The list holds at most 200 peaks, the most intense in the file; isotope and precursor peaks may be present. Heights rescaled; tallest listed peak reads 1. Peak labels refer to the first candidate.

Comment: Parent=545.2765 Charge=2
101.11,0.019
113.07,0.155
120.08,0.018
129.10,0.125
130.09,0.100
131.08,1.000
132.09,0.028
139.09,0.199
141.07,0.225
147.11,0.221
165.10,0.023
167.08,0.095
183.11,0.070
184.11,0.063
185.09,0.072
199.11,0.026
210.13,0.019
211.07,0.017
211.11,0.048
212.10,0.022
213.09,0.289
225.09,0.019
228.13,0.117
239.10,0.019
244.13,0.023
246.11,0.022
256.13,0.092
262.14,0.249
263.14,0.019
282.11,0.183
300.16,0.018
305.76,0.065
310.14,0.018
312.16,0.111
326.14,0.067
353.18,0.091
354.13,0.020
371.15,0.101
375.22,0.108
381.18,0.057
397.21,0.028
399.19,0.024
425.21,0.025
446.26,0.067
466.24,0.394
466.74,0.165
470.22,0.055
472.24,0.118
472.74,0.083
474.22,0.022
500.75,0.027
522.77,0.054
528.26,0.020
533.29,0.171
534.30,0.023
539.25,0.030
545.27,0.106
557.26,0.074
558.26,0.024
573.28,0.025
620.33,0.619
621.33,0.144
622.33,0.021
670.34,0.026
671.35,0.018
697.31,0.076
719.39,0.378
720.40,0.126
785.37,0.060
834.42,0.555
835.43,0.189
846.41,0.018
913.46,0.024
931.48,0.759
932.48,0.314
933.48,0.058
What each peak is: 101.11 (immonium K), 129.10 (y1-H2O), 130.09 (y1-NH3), 131.08 (a2), 132.09 (a2 M+1), 141.07 (b2-H2O), 147.11 (y1), 185.09 (int PD-CO), 199.11 (int TP), 213.09 (int PD), 228.13 (a3), 244.13 (y2-H2O), 246.11 (int SSA), 256.13 (b3), 262.14 (y2), 263.14 (y2 M+1), 300.16 (int ALD), 312.16 (int PDV), 371.15 (b4), 375.22 (y3), 399.19 (int PDVS), 446.26 (y4), 466.24 (y9 2+), 466.74 (y9 2+ M+1), 470.22 (b5), 533.29 (y5), 534.30 (y5 M+1), 539.25 (b6-H2O), 557.26 (b6), 558.26 (b6 M+1), 620.33 (y6), 621.33 (y6 M+1), 622.33 (y6 M+2), 697.31 (b8-H2O), 719.39 (y7), 720.40 (y7 M+1), 834.42 (y8), 835.43 (y8 M+1), 913.46 (y9-H2O), 931.48 (y9), 932.48 (y9 M+1), 933.48 (y9 M+2)
Plausible peptides:
  GTPDVSSALDK	very high
Modifications: none | Elemental formula: C45H76N12O19 | Calculated monoisotopic mass: 1088.5350 Da | Precursor error: +3.2 ppm | Intensity explained: 79% | Cleavages seen: 9 of 10 | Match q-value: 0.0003 | From protein: Apolipoprotein C-I (APOC1, P02654) | Residues: 26-36 | Cleavage: one end was not made by the enzyme | Residues whose order the peaks leave open: G1-T2

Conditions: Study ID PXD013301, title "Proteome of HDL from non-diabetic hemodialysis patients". Species of origin: Homo sapiens. Conditions of this sample: material: HDL from plasma; clinical group: hemodialysis, non-diabetic. Proteins were subjected to digestion with trypsin. Instrument for these spectra: Q Exactive.